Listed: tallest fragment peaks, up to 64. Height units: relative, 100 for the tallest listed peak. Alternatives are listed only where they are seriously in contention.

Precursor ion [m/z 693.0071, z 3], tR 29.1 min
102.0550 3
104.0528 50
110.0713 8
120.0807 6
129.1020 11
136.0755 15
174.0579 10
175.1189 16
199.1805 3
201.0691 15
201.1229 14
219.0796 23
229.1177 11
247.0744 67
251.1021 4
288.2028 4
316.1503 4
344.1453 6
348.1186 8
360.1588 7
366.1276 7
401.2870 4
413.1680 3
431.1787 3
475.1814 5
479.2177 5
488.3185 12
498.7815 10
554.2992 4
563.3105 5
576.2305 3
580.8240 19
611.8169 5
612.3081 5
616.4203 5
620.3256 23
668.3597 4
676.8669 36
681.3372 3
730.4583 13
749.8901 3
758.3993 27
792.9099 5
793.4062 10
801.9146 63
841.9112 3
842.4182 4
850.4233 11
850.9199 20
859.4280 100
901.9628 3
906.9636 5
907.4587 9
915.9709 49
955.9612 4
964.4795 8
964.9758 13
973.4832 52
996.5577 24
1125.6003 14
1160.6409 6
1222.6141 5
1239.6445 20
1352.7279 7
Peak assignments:
175.1189 y1 +R
288.2028 y2 +L
401.2870 y3 +L
488.3185 y4 +S
730.4583 y6 +NK
996.5577 y8 +HE
498.7815 y8^2
1125.6003 y9 +E
1239.6445 y10 +N
620.3256 y10^2
1352.7279 y11 +L
676.8669 y11^2
758.3993 y12^2 +Y
801.9146 y13^2 +S
859.4280 y14^2 +D
915.9709 y15^2 +I
973.4832 y16^2 +D
247.0744 b2 +MD
360.1588 b3 +I
475.1814 b4 +D
554.2992 y9-H2O^2
1222.6141 y10-NH3
611.8169 y10-NH3^2
668.3597 y11-NH3^2
749.8901 y12-NH3^2
792.9099 y13-H2O^2
793.4062 y13-NH3^2
850.4233 y14-H2O^2
850.9199 y14-NH3^2
906.9636 y15-H2O^2
907.4587 y15-NH3^2
964.4795 y16-H2O^2
964.9758 y16-NH3^2
219.0796 a2
201.1229 internal-SL
229.1177 internal-DI
251.1021 internal-SY
316.1503 internal-IDS
344.1453 internal-DID
348.1186 internal-DSY-H2O
366.1276 internal-DSY
431.1787 internal-DIDS
102.0550 E immonium
104.0528 M immonium
110.0713 H immonium
136.0755 Y immonium
Peptide: MDIDSYLNEHENKSLLR
Estimated probability: 0.99
PTMs: none; Molecular formula: C88H141N25O31S; Calculated mass: 2075.9946 Da; Bond coverage: 14 of 16; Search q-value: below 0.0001; From protein: Sulfate adenylyltransferase subunit 1 (cysN, B2URN7); Residues: 1-17; Stretches of unproven order: H10-E11, N12-K13

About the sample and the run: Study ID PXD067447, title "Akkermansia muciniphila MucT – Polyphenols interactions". Sample origin: Akkermansia muciniphila ATCC BAA-835. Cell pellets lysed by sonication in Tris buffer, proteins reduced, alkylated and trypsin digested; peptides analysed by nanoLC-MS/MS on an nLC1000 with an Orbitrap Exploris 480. Proteolysis: trypsin. Fragmentation: HCD; instrument: Orbitrap Exploris 480.